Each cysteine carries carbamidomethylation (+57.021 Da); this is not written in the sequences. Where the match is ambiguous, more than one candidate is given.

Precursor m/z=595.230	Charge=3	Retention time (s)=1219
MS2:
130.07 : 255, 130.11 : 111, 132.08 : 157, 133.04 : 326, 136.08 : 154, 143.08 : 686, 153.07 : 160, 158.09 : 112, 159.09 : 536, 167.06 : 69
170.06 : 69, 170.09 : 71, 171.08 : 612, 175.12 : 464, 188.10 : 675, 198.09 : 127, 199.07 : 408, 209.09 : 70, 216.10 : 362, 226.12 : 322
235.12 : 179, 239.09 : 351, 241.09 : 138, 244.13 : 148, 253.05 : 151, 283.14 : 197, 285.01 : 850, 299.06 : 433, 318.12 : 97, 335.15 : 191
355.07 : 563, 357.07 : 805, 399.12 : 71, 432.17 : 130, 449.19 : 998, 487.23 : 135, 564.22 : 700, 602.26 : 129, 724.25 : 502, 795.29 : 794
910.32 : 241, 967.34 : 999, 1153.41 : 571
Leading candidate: NTDGDKWGDACDNCR
Assignment confidence: 0.99
Modifications: only the fixed ones
Monoisotopic mass: 1782.6686 Da
Intensity explained: 56%
Backbone bonds with an ion: 10 of 14
Source protein: Cartilage oligomeric matrix protein (COMP, F6U3D3)
Taxon: Equus caballus
Precursor neutral mass: 1782.668 Da
Peaks accounted for: 175.12 y1 +R; 335.15 y2 +C; 449.19 y3 +N; 564.22 y4 +D; 724.25 y5 +C; 795.29 y6 +A; 910.32 y7 +D; 967.34 y8 +G; 1153.41 y9 +W; 216.10 b2 +NT; 158.09 y1-NH3; 318.12 y2-NH3; 432.17 y3-NH3; 198.09 b2-H2O; 199.07 b2-NH3; 188.10 a2; 244.13 internal-DK; 487.23 internal-GDKW; 133.04 imm(C(cam)); 159.09 imm(W)

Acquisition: Taxon: Equus caballus. Conditions of this sample: material: synovial fluid; health: osteoarthritis; extract: ProteoMiner low-abundance protein enrichment, on-bead tryptic digest. Peptides were generated by digestion with trypsin. Spectrometer: Q Exactive.